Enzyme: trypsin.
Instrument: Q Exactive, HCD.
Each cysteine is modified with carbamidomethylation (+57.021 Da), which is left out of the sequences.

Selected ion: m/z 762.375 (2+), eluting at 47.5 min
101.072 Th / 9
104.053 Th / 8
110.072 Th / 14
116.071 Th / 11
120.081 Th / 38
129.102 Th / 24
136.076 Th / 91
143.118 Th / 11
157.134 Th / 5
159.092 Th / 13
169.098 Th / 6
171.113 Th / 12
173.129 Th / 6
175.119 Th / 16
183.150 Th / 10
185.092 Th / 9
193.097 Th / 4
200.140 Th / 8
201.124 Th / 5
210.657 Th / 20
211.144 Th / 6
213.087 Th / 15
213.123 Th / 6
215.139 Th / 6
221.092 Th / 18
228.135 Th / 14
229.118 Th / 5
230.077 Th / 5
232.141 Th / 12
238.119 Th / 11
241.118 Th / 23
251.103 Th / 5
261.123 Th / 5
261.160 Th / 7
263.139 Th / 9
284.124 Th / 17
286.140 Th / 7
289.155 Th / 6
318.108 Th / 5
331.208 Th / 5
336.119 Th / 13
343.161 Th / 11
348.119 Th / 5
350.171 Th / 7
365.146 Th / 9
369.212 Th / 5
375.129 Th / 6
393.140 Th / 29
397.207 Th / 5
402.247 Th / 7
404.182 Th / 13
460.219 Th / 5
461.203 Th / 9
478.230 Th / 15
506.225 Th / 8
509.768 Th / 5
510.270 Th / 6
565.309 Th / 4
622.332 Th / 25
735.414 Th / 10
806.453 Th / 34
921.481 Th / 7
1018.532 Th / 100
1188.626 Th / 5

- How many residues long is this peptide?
  15 residues long.

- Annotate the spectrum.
  175.12: y1+ +R; 232.14: y2+ +G; 331.21: y3+ +V; 402.25: y4+ +A; 565.31: y5+ +Y; 622.33: y6+ +G; 735.41: y7+ +L; 806.45: y8+ +A; 921.48: y9+ +D; 1018.53: y10+ +P; 509.77: y10++; 1188.63: y12+ +GL; 336.12: b3+ +GDY; 393.14: b4+ +G; 506.23: b5+ +L; 318.11: b3-H2O+; 375.13: b4-H2O+; 365.15: a4+; 478.23: a5+; 143.12: internal GL-CO; 171.11: internal GL; 183.15: internal LP-CO; 185.09: internal PD-CO; 193.10: internal YG-CO; 211.14: internal LP; 213.09: internal PD; 221.09: internal YG; 228.14: internal AVG; 284.12: internal PDA; 397.21: internal LPDA; 136.08: imm Y; 510.27: y10++ isotope

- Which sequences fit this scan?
  GDYGLPDALGYAVGR
Conf.: 0.99
Other candidates: n/a

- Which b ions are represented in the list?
  b3, b4 and b5.

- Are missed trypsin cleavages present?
  No missed sites.

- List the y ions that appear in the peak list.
  y1, y2, y3, y4, y5, y6, y7, y8, y9, y10 and y12.